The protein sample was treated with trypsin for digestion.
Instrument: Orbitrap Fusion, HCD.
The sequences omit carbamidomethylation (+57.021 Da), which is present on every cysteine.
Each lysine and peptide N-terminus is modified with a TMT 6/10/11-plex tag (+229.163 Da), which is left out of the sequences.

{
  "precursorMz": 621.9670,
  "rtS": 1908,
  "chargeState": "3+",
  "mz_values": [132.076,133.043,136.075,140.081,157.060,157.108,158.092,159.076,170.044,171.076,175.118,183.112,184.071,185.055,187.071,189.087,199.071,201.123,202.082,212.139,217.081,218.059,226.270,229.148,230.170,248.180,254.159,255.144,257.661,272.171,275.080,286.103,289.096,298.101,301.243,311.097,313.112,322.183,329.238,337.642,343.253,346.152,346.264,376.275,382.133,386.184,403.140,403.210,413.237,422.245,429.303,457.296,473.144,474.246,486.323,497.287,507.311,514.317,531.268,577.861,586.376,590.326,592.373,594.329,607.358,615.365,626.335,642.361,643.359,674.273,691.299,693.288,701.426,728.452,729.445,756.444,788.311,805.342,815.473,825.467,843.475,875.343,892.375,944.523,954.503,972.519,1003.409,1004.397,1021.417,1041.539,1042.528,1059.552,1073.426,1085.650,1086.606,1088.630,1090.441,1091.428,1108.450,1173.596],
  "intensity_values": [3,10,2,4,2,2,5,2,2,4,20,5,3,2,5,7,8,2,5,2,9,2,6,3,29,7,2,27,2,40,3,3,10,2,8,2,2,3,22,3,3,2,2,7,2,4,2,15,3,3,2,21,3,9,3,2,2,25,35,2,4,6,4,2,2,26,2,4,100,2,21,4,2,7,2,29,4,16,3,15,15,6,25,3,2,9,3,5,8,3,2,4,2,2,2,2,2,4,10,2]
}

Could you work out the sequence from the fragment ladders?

The precursor at m/z 621.9670 with charge 3+ has a neutral mass of 1862.879 Da.

y series read C-terminus first; origin at water plus a proton (19.018):
y1 175.118: +156.100 = R
y2 272.171: +97.053 = P
y3 403.210: +131.039 = M
y4 474.246: +71.036 = A
y5 531.268: +57.022 = G
y6 691.299: +160.031 = C(+57.02)
y7 805.342: +114.043 = N
y8 892.375: +87.033 = S
y9 1021.417: +129.042 = E
y10 1108.450: +87.033 = S
The last y ion falls 755.44 short of MH+, which corresponds to a gap (residues unknown)

The b ladder begins at 1.007 (a proton) and is read from the N-terminus:
b1 329.238: +328.231 = V with the terminal +229.16
b2 457.296: +128.058 = Q
b3 514.317: +57.021 = G
b4 643.359: +129.042 = E
b5 756.444: +113.085 = L/I
b6 843.475: +87.031 = S
b7 972.519: +129.044 = E
b8 1059.552: +87.033 = S
b9 1173.596: +114.044 = N

The peptide VQGELSESNCGAMPR is the match, with a theoretical mass of 1862.882 Da. The mass differences alone cannot distinguish L from I.

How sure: 99%
Annotated peaks: y1 = 175.118, y2 = 272.171, y3 = 403.210, y4 = 474.246, y5 = 531.268, y6 = 691.299, y6++ = 346.152, y7 = 805.342, y8 = 892.375, y9 = 1021.417, y10 = 1108.450, b1 = 329.238, b2 = 457.296, b3 = 514.317, b4 = 643.359, b5 = 756.444, b6 = 843.475, b7 = 972.519, b8 = 1059.552, b9 = 1173.596, y1-H2O = 157.108, y1-NH3 = 158.092, y2-H2O = 254.159, y2-NH3 = 255.144, y3-NH3 = 386.184, y6-NH3 = 674.273, y6-NH3++ = 337.642, y7-NH3 = 788.311, y8-NH3 = 875.343, y9-H2O = 1003.409, y9-NH3 = 1004.397, y10-H2O = 1090.441, y10-NH3 = 1091.428, b3-NH3 = 497.287, b4-NH3 = 626.335, b6-H2O = 825.467, b7-H2O = 954.503, b8-H2O = 1041.539, b8-NH3 = 1042.528, a1 = 301.243, a2 = 429.303, a3 = 486.323, a4 = 615.365, a5 = 728.452, a7 = 944.523, internal-GE-CO = 159.076, internal-LS-H2O = 183.112, internal-SN-H2O = 184.071, internal-GE = 187.071, internal-SE-CO = 189.087, internal-SE-H2O = 199.071, internal-LS = 201.123, internal-SN = 202.082, internal-SE = 217.081, internal-CG = 218.059, internal-NC = 275.080, internal-CGA = 289.096, internal-NCGA = 403.140, imm C(cam) = 133.043, cleaved tag = 230.170